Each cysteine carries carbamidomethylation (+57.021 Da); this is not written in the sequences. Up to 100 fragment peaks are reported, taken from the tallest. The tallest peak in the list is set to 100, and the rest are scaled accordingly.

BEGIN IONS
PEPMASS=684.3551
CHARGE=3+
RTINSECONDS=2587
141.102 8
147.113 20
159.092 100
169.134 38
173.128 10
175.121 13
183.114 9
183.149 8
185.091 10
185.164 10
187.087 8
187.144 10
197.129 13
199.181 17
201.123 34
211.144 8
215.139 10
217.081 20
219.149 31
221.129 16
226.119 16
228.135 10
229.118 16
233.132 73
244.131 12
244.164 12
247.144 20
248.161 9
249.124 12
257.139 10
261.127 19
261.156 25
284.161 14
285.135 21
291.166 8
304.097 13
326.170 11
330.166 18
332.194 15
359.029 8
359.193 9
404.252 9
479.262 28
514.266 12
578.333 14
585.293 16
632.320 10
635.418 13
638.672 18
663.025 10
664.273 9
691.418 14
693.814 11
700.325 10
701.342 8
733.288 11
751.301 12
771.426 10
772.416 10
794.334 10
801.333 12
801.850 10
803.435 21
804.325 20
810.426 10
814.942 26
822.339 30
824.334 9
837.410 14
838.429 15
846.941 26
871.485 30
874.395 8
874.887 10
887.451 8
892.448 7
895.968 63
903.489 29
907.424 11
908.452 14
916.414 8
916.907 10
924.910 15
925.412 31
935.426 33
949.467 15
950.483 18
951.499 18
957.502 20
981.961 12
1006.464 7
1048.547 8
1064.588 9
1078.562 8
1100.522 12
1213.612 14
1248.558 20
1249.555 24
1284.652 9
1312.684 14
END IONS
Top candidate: M(ox)LGEDELRDATLLVFANK
How sure: 90%
Could also be: none
Chemical formula: C89H147N23O30S
Monoisotopic mass: 2050.0405 Da
Error: +1.5 ppm
Share of listed intensity explained: 19%
Bonds covered: 7 of 17
Fragment annotation: 147.113: y1, 197.129: b2-64, 233.132: a2, 244.131: y2-17, 261.127: b2, 261.156: y2, 332.194: y3, 479.262: y4, 578.333: y5, 663.025: precursor-64^3, 691.418: y6, 887.451: b16-17^2, 895.968: b16^2

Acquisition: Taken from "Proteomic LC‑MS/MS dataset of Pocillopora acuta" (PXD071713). Derived from Pocillopora acuta. Experimental condition: material: whole larvae (pool of 10); time: stage 4 settler. Proteolysis: trypsin. Peptides were fragmented with HCD and the spectra were recorded on Q Exactive HF.